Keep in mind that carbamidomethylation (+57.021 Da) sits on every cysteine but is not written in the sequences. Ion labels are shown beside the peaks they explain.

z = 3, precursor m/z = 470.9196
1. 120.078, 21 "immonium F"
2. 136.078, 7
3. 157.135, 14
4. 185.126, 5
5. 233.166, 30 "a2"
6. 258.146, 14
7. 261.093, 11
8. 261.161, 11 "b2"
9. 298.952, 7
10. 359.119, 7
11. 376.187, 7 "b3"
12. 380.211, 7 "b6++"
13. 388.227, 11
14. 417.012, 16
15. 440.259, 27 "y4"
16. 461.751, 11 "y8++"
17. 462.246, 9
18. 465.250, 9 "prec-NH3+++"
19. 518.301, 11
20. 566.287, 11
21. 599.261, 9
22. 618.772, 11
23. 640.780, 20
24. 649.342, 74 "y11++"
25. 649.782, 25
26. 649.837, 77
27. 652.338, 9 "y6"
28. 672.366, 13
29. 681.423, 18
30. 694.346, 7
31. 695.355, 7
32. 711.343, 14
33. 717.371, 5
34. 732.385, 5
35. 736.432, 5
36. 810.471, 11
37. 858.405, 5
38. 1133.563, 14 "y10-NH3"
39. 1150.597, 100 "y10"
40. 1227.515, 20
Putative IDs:
1) IFDLNRPDAPPR (0.99)
Modified residues: none
Calculated monoisotopic mass: 1409.7415 Da
Error: -3.2 ppm
Share of listed intensity explained: 46%
Backbone bonds with an ion: 6 of 11
Observed mass: 1409.737 Da

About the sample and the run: Species of origin: Actinidia chinensis. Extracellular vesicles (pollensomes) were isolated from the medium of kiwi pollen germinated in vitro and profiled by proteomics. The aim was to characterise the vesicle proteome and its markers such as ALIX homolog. Conditions of this sample: material: extracellular vesicles from pollen; treatment: germinated pollen; medium: germination medium (10% sucrose, boric acid, calcium nitrate). Cleaved with trypsin. Instrument: TripleTOF 6600.